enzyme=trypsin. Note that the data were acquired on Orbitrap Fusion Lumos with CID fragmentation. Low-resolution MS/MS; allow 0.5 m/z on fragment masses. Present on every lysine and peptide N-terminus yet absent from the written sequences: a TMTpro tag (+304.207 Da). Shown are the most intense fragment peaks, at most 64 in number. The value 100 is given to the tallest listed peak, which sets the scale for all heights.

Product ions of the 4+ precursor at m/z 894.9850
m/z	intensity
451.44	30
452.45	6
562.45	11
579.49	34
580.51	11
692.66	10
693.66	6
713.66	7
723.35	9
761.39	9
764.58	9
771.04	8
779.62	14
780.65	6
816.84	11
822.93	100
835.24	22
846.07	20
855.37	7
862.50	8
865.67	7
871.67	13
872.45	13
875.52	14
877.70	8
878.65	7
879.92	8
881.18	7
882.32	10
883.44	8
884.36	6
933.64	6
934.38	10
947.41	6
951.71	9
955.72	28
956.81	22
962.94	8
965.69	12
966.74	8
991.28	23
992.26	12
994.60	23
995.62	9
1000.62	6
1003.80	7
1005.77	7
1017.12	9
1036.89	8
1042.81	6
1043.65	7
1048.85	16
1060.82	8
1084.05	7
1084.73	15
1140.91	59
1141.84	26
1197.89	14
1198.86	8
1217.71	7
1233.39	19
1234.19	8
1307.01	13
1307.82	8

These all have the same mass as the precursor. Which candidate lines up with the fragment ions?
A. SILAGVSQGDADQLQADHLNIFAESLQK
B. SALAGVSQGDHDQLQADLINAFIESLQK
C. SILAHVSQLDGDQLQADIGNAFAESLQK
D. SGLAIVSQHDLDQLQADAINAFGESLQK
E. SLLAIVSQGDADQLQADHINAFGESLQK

Best fit: D

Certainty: confident
Annotation: y_1 at 451.44, y_2 at 579.49, y_3 at 692.66, y_4 at 779.62, y_6 at 965.69, b_3 at 562.45, b_8 at 1060.82, b_11^2 at 713.66, b_12^2 at 771.04, b_13^2 at 835.24, b_16^2 at 991.28, b_17^2 at 1048.85, b_19^2 at 1140.91, b_21^2 at 1233.39, b_22^2 at 1307.01, b_8-H2O at 1042.81, b_9 or b_20^2 at 1197.89, y_1 M+1 at 452.45, y_2 M+1 at 580.51, y_4 M+1 at 780.65, y_6 M+1 at 966.74